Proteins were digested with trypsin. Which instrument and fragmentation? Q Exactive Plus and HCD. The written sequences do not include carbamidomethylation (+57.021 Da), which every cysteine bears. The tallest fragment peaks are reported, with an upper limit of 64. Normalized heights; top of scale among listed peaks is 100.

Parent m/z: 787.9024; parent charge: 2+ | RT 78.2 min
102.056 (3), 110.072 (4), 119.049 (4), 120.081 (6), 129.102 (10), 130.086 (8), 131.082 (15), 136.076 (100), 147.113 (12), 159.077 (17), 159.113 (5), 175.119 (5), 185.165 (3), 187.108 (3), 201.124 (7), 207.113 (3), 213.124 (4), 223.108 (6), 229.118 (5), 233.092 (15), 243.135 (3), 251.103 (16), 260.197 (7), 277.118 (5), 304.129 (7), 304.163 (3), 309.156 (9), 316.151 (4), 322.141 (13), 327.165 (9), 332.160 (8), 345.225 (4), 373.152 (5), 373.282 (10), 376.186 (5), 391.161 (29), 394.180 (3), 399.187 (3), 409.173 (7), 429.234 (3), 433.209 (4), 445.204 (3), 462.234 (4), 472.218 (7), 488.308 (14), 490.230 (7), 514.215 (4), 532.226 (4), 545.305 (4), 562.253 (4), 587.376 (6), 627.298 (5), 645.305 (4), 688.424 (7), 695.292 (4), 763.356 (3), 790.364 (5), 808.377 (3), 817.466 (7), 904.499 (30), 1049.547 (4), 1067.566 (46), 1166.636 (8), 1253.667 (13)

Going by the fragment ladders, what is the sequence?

Precursor (2+) at m/z 787.9024: neutral mass 1573.790 Da.

y series, read from the C-terminus, starting from water plus a proton (19.018):
y1 147.113: +128.095 = K
y2 260.197: +113.084 = L/I
y3 373.282: +113.085 = L/I
y4 488.308: +115.026 = D
y5 587.376: +99.068 = V
y6 688.424: +101.048 = T
y7 817.466: +129.042 = E
y8 904.499: +87.033 = S
y9 1067.566: +163.067 = Y
y10 1166.636: +99.070 = V
y11 1253.667: +87.031 = S
Subtract the last y ion from the whole peptide (MH+): 321.13 = residues not identified by this step

b ladder, starting at 1.007 for a proton, read from the N-terminus:
b2 159.077: +158.070 = maybe A + S, or G + T; order not shown
b3 322.141: +163.064 = Y
b4 409.173: +87.032 = S

Reading, N- to C-terminus: <158.070>YSVYSETVDLLK (unresolved stretches are given as masses). L is written for L/I.

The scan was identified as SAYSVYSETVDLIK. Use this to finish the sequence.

158.070: SA, 158.069 by calculation
Its calculated mass is 1573.788 Da, and the precursor gives 1573.790.

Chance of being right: 0.99
Annotated peaks:
102.056: imm(E)
129.102: y1-H2O
130.086: y1-NH3
131.082: a2
136.076: imm(Y)
147.113: y1
159.077: b2
159.113: int. SV-CO
187.108: int. SV
201.124: int. TV
223.108: int. YS-CO
229.118: int. DL
233.092: int. YS-H2O
251.103: int. YS
260.197: y2
304.129: b3-H2O
316.151: int. TVD
322.141: b3
373.282: y3
391.161: b4-H2O
409.173: b4
429.234: int. TVDL
488.308: y4
490.230: b5-H2O
587.376: y5
688.424: y6
817.466: y7
904.499: y8
1049.547: y9-H2O
1067.566: y9
1166.636: y10
1253.667: y11